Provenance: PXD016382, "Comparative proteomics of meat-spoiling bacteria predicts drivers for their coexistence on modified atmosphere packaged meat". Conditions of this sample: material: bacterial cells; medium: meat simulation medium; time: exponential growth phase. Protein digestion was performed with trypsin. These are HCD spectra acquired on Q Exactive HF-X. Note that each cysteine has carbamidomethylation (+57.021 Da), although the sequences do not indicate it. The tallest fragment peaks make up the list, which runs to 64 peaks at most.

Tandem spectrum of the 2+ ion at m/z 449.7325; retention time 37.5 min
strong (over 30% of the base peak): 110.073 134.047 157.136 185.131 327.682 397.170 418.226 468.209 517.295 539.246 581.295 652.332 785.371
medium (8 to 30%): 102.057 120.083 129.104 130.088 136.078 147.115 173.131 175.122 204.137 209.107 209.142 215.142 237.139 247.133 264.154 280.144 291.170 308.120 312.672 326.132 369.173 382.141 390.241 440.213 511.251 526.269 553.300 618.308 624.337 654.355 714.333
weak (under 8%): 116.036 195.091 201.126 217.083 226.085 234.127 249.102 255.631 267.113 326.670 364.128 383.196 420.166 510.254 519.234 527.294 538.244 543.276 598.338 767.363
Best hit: IAGMHAALD (prob. 99%)
Modifications: none; Elemental formula: C38H63N11O12S; Theoretical neutral mass: 897.4378 Da; Error: +14.0 ppm; Explained intensity: 47%; Bond coverage: 7 of 8; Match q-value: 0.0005; Observed mass: 897.450 Da; Stretches of unproven order: G3-M4
Fragment assignments: 110.073 [imm. H] | 116.036 [y1-H2O] | 134.047 [y1] | 157.136 [a2] | 185.131 [b2] | 247.133 [y2] | 255.631 [b5^2+] | 280.144 [int. HAA] | 326.132 [int. GMH] | 326.670 [b7^2+] | 397.170 [int. AGMH] | 510.254 [b5] | 526.269 [y5] | 553.300 [a6] | 581.295 [b6] | 624.337 [a7] | 652.332 [b7] | 714.333 [y7] | 767.363 [y8-H2O] | 785.371 [y8]